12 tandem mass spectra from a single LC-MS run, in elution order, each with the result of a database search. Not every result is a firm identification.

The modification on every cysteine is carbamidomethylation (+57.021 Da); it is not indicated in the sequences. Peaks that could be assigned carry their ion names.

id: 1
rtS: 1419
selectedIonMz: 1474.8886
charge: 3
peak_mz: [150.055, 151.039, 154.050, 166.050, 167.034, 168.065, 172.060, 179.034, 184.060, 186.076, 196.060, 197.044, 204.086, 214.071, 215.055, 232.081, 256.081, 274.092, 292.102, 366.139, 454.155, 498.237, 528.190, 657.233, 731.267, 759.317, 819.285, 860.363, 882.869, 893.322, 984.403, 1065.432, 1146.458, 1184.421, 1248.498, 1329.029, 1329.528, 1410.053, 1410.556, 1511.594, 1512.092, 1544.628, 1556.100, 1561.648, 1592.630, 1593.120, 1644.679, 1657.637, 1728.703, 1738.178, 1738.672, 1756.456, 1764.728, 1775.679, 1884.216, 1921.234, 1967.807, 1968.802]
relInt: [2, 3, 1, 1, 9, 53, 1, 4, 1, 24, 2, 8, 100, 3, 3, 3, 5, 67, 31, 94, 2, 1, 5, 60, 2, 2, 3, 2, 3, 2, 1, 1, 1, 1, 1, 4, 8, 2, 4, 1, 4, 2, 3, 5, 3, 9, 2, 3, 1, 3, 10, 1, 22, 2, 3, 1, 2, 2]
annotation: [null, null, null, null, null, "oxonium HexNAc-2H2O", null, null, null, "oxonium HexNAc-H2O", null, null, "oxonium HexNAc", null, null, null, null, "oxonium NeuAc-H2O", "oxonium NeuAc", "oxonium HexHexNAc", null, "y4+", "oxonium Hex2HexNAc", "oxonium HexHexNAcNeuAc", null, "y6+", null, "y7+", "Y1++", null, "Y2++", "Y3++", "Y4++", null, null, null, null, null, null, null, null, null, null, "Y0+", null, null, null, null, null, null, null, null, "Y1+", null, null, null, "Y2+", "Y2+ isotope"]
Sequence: ISEEN(HexNAc5Hex6NeuAc3)ETTCYMGK (90%)
Molecular formula: C172H276N24O105S2 | Theoretical neutral mass: 4421.6437 Da | Backbone bonds with an ion: 3 of 12

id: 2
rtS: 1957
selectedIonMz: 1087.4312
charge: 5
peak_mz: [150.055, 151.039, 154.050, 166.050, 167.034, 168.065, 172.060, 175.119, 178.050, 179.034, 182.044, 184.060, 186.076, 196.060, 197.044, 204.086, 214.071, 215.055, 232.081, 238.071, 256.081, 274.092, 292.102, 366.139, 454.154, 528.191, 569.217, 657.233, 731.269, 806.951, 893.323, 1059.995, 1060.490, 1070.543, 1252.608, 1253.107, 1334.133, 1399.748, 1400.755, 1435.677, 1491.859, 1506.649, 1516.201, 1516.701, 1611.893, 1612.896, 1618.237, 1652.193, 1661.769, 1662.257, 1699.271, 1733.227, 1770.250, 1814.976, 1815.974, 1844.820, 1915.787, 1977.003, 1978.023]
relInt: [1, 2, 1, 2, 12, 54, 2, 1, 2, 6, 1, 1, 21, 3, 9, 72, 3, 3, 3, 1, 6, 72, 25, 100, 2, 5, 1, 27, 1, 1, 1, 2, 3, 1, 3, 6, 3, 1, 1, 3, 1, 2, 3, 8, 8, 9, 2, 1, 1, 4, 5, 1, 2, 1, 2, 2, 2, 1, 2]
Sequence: no reliable match

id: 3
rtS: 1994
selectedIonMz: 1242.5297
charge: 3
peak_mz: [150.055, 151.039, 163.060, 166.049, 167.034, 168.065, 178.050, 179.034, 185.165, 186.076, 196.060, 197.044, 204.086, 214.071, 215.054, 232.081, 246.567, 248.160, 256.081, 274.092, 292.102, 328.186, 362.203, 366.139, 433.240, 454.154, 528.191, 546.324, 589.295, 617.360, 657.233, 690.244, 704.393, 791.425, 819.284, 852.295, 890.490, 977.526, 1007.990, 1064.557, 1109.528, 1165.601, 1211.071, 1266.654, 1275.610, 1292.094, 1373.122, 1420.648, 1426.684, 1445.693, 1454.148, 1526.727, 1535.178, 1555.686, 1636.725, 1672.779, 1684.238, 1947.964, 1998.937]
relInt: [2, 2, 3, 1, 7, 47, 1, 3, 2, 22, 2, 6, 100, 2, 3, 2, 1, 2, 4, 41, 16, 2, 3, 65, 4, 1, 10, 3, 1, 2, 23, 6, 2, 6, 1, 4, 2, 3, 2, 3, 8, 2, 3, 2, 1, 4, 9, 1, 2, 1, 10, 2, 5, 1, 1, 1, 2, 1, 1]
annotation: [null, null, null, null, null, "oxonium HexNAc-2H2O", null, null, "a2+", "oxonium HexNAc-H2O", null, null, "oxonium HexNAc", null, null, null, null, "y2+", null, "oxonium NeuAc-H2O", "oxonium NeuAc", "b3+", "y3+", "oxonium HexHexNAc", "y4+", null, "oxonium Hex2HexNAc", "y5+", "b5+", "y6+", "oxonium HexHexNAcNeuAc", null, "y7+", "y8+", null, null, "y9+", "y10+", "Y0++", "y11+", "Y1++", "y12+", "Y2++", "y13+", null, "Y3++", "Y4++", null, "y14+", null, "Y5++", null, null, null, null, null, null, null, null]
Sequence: VIDFN(HexNAc3Hex5NeuAc1)CTTSSVSSALANTK (90%)
Molecular formula: C149H245N27O80S | Theoretical neutral mass: 3724.5654 Da | Backbone bonds with an ion: 14 of 18

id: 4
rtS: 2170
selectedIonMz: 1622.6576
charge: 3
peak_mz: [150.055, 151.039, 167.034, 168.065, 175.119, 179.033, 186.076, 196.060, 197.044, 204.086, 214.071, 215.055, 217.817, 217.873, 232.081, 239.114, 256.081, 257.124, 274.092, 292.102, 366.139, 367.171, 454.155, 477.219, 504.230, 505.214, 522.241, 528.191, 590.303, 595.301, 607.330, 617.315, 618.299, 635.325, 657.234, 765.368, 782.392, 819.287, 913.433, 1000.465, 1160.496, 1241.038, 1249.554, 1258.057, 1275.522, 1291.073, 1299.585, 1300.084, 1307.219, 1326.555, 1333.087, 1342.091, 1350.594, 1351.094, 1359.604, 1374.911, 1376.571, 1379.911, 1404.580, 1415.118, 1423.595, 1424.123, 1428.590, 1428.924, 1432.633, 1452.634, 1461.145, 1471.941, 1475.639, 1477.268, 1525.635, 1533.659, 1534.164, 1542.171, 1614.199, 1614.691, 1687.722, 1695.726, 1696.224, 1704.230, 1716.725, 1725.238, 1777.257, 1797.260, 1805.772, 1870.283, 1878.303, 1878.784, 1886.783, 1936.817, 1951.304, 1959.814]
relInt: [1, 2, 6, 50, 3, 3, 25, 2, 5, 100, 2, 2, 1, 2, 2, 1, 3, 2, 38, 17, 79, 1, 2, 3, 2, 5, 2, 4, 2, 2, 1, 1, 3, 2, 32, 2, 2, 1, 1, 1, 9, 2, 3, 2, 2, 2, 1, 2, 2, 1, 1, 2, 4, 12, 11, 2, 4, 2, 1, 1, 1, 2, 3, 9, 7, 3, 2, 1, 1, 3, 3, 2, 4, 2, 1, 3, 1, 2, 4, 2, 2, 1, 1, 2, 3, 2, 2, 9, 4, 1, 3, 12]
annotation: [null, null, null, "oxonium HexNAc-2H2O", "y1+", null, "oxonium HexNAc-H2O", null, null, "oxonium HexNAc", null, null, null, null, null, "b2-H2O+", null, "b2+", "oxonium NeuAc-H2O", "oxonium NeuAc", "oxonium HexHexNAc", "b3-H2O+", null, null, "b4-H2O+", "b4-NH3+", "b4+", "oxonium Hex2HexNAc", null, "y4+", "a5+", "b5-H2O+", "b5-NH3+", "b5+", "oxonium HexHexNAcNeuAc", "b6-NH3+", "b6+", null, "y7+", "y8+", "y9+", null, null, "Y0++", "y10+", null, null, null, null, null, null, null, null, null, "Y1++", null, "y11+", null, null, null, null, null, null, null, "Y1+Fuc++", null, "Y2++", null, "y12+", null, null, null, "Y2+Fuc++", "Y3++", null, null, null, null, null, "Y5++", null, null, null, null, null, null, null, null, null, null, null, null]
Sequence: QQQHLFGSNVTDCSGNFCLFR, carrying an N-glycan of composition HexNAc4Hex5Fuc1NeuAc2 (+2350.830 Da) at an undetermined site (90%)

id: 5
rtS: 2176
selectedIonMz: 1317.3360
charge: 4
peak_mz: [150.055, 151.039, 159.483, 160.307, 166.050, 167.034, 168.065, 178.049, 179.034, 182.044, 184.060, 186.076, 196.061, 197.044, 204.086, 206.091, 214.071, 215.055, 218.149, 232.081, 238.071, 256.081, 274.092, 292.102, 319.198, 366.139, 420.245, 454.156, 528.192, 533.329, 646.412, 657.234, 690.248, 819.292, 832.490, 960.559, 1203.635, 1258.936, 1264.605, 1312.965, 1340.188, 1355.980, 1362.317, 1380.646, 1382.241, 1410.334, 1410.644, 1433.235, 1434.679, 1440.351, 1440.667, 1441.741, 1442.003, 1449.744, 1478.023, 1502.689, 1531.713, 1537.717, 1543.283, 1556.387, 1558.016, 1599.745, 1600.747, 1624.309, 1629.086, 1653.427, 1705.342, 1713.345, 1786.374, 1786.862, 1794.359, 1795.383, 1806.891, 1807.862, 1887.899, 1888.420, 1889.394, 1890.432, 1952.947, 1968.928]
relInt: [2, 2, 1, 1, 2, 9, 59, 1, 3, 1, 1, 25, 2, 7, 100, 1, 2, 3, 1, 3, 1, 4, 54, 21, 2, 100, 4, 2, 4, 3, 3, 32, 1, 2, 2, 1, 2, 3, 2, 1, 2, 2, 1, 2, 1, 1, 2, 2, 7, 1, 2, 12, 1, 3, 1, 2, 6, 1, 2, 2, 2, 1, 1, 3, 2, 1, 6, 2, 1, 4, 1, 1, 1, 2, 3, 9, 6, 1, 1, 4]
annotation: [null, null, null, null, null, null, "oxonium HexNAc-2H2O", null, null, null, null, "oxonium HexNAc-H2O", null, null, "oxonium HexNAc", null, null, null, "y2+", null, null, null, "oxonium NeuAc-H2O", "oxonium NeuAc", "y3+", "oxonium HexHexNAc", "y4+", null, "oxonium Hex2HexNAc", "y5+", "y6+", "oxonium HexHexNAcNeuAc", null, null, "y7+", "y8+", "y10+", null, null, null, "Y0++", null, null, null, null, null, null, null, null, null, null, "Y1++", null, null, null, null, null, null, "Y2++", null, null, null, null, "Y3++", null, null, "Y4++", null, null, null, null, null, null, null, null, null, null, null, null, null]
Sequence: MVSHHNLTTGATLINEQWLLTTAK carrying about 2587 Da of N-glycan of unsettled composition (90%)

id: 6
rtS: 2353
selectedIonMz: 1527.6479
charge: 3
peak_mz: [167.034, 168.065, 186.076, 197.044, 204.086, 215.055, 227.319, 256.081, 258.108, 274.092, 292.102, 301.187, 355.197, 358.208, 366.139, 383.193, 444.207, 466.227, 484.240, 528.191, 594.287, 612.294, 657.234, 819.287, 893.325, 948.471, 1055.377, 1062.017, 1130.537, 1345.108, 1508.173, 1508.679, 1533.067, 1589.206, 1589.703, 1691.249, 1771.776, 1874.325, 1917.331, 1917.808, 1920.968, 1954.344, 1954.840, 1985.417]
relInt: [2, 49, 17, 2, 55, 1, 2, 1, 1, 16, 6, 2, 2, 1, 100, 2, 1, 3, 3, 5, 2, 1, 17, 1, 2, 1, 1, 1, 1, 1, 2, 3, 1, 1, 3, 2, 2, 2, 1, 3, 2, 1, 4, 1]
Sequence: unknown

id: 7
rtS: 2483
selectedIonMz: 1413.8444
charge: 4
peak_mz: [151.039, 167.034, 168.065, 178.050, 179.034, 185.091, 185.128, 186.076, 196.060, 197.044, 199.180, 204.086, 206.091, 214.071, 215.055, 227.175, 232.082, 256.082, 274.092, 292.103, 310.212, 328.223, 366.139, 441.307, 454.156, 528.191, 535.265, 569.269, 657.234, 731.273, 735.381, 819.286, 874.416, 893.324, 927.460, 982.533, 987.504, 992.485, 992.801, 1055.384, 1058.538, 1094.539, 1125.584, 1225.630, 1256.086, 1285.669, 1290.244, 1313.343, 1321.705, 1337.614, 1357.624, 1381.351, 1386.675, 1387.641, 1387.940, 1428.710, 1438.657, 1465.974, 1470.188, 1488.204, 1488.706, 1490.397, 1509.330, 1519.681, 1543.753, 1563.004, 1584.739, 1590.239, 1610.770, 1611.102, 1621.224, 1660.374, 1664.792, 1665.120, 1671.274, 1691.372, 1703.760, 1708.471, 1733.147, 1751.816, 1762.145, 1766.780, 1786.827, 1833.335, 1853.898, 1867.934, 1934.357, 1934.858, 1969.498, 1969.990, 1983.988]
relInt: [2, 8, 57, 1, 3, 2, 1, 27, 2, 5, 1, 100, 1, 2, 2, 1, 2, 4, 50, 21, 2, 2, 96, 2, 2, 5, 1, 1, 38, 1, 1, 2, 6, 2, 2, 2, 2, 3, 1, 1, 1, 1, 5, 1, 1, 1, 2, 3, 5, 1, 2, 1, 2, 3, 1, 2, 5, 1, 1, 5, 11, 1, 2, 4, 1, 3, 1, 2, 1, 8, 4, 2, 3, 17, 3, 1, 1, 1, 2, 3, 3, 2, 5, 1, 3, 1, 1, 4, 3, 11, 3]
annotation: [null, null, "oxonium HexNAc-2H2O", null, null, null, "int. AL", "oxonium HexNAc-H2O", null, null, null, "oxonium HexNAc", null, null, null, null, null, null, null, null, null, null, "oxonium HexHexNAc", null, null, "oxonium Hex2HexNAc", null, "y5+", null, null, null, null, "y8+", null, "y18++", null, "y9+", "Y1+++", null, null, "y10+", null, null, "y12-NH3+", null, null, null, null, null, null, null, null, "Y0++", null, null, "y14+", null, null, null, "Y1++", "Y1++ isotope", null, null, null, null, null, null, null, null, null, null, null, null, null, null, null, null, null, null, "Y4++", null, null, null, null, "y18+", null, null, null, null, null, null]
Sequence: NISDGFDGIPDNVDAALALPAHSYSGR, glycosylated (about 2880 Da of glycan, composition uncertain) (90%)

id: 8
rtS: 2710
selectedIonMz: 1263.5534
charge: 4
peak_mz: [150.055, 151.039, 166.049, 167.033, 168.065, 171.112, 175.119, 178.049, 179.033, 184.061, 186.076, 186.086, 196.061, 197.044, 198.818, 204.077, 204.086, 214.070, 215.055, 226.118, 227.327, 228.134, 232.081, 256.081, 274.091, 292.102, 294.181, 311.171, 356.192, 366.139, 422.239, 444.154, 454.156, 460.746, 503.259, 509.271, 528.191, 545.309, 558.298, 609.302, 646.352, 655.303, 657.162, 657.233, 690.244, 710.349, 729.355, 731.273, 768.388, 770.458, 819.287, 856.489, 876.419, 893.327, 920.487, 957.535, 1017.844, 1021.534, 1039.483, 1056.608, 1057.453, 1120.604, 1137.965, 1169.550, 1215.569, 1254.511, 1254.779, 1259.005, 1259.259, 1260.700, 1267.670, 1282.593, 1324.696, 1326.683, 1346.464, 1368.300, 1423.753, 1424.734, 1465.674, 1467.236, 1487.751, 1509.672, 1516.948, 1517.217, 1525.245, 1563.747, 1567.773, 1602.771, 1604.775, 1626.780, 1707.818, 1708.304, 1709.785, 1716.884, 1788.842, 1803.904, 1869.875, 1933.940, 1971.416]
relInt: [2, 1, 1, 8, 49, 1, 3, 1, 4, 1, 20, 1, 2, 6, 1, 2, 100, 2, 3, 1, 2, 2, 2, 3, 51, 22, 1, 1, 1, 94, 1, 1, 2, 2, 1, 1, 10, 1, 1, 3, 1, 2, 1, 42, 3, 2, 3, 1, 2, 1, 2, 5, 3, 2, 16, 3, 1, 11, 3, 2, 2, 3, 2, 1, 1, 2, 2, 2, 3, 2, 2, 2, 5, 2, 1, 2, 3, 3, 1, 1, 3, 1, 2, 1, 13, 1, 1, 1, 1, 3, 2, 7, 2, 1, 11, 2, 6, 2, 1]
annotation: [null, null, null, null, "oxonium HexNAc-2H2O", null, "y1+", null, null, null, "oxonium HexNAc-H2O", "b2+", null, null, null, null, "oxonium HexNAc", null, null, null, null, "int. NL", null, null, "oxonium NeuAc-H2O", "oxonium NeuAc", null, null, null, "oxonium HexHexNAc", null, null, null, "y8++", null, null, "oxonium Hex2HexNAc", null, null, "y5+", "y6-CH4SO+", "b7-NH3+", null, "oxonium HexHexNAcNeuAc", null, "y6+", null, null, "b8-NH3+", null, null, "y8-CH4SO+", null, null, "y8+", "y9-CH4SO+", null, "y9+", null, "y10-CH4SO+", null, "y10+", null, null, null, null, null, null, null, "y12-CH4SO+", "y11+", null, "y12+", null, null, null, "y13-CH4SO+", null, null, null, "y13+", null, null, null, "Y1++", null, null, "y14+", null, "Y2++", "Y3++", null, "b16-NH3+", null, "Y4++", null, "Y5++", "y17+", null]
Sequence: AN(HexNAc4Hex5NeuAc2)LSSQALQMSLDYGFVTPLTSM(ox)SIR (90%)
Molecular formula: C207H336N38O102S2 | Theoretical neutral mass: 5050.1715 Da | Backbone bonds with an ion: 12 of 25

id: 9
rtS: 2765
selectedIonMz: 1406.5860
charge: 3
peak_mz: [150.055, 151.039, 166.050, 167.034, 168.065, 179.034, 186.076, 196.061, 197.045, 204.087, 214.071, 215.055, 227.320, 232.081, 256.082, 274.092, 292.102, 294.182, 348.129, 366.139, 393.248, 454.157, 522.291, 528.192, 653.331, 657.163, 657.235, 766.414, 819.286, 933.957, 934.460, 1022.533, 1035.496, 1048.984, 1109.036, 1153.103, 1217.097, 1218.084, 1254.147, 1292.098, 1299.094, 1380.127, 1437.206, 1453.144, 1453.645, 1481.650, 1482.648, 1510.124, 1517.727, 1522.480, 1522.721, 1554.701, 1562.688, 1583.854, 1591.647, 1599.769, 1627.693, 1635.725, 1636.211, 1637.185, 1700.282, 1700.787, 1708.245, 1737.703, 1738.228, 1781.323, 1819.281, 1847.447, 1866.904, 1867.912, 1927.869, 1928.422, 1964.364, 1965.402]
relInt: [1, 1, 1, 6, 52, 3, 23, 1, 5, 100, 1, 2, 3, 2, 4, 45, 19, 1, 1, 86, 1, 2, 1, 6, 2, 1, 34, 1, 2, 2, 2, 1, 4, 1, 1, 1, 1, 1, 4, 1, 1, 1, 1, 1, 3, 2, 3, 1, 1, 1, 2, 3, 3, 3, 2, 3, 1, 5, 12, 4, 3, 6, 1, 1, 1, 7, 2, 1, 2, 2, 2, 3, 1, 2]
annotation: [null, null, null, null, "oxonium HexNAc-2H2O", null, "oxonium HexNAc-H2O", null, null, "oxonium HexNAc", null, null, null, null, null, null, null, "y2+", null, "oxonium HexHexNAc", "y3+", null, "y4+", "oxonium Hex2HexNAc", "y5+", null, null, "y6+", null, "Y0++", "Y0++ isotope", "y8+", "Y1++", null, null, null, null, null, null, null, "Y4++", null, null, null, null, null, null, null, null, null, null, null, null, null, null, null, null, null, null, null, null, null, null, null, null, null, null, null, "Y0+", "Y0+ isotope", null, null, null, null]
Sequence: LGACNDTLQQLMEVFK with an N-glycan of about 2351 Da, composition not settled (90%)

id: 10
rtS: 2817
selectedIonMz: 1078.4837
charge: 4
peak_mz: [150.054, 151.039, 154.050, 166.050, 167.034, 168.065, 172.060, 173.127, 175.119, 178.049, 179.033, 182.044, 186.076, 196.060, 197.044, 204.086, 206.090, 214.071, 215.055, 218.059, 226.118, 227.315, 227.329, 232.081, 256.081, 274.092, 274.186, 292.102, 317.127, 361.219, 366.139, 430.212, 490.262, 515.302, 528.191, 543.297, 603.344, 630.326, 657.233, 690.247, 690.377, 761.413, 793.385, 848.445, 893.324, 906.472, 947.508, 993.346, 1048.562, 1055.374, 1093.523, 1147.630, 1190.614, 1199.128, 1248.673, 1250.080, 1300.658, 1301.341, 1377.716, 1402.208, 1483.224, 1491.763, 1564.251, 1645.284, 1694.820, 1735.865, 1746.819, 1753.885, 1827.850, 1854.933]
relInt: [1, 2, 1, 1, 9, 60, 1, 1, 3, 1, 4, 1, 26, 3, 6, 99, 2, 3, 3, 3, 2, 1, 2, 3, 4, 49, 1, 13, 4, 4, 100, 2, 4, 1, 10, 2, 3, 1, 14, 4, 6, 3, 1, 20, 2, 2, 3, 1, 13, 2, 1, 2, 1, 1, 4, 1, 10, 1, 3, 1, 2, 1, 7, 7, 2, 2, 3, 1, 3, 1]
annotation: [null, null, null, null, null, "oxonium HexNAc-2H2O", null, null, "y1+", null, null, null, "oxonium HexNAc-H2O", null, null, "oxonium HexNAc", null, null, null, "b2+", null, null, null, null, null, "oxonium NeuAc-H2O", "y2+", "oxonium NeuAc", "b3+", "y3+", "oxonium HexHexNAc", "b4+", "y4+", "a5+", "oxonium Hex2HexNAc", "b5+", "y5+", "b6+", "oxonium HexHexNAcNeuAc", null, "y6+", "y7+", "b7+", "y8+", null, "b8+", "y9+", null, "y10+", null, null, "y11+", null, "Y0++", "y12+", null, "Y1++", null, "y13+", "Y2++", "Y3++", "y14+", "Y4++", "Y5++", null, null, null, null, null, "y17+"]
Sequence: GCVLLSYLN(HexNAc4Hex5NeuAc1)ETVTVSASLESVR (90%)
Molecular formula: C176H292N32O89S | Theoretical neutral mass: 4309.9028 Da | Backbone bonds with an ion: 20 of 21

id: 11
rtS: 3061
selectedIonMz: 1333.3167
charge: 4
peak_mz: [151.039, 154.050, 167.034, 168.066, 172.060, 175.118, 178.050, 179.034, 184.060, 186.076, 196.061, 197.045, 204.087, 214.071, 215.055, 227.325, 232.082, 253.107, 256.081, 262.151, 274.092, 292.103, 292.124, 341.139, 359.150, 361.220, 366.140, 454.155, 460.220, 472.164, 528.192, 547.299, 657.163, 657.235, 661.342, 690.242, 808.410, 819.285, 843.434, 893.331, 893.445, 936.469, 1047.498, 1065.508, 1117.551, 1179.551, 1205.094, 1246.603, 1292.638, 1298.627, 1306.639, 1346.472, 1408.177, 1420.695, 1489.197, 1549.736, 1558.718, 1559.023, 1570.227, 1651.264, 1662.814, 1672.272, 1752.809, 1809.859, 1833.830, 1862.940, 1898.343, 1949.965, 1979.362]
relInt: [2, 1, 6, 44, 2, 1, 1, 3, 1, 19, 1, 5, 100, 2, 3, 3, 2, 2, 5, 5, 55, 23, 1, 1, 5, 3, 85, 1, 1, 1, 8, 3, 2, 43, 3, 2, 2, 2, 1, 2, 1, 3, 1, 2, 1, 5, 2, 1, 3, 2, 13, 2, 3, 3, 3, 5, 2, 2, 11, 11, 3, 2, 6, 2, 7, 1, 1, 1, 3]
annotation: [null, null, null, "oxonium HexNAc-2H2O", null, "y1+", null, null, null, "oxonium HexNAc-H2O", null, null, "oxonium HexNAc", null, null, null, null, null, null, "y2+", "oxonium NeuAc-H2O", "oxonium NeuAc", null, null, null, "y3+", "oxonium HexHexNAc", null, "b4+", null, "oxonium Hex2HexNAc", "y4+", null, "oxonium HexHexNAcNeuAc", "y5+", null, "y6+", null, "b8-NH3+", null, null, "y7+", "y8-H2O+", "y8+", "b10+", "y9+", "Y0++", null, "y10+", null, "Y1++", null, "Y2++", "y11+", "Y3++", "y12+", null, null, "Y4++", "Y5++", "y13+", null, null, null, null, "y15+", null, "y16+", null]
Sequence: MLNTSSLLEQLNEQFNWVSR plus an N-glycan near 2920 Da; its composition is open, taking the precursor as the M+1 isotope peak (90%)

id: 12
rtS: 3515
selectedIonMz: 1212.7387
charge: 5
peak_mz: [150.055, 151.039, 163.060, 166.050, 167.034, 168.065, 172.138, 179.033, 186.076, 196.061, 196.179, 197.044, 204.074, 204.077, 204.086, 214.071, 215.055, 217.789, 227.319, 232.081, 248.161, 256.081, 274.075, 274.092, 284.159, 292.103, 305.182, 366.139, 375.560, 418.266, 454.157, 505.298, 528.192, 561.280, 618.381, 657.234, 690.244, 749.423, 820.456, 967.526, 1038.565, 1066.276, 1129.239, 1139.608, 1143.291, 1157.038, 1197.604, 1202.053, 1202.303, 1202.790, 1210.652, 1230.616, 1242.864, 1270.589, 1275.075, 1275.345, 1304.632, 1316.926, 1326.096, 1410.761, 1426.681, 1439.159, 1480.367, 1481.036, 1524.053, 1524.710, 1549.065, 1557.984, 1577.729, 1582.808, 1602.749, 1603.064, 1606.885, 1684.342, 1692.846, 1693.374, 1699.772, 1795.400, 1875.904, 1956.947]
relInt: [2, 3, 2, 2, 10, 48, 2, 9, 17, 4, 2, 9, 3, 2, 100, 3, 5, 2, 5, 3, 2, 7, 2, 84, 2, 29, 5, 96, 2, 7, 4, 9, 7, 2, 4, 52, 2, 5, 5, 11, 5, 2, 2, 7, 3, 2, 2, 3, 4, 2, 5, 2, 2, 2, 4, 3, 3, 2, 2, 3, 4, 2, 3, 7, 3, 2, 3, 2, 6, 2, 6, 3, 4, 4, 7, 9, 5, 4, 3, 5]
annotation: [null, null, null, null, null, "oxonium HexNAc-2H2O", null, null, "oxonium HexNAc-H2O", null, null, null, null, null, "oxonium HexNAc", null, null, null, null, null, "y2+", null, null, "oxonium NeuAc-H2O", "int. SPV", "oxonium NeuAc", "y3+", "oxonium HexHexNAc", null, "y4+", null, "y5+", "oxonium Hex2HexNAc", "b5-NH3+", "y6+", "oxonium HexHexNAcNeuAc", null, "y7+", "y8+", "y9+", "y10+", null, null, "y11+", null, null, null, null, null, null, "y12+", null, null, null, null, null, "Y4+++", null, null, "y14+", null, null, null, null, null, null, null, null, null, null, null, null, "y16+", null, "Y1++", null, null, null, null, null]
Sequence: QLAHQSNSTNIFFSPVSIATAFAMLSLGTK, glycosylated (about 2878 Da of glycan, composition uncertain) (90%)

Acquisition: Sample details: material: plasma. Digestion protease: trypsin. Fragmentation method: HCD.